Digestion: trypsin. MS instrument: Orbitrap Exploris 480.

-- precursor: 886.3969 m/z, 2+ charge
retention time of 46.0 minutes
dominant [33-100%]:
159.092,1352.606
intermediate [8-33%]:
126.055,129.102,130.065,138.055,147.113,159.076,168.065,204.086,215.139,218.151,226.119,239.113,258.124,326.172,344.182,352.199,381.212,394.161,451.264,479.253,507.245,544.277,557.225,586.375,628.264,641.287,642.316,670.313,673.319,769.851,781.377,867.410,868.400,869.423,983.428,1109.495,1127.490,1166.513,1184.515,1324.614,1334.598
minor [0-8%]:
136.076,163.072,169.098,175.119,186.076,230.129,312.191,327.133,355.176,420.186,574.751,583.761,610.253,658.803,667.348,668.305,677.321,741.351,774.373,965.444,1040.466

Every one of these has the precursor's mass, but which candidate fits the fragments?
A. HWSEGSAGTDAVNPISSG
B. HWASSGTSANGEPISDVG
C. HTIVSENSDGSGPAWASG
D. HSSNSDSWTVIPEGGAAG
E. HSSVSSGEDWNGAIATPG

Option: C; peptide: HTIVSENSDGSGPAWASG. Matched ions (b and y): 1 for A, 0 for B, 15 for C, 0 for D and 0 for E.

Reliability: 99%
Explained peaks: [(159.076, "int. AS"), (159.092, "imm. W"), (163.072, "y2"), (169.098, "int. PA"), (215.139, "int. TI"), (226.119, "int. GPA"), (230.129, "int. AW-CO"), (239.113, "b2"), (258.124, "int. AW"), (352.199, "b3"), (355.176, "int. PAW"), (420.186, "y4"), (451.264, "b4"), (583.761, "b12-H2O²⁺"), (641.287, "b13²⁺"), (667.348, "b6"), (668.305, "b14-NH3²⁺"), (769.851, "b15²⁺"), (781.377, "b7"), (868.400, "b8"), (965.444, "b9-H2O"), (983.428, "b9"), (1040.466, "b10"), (1109.495, "b11-H2O"), (1127.490, "b11"), (1166.513, "b12-H2O"), (1184.515, "b12"), (1324.614, "a14"), (1334.598, "b14-H2O"), (1352.606, "b14")]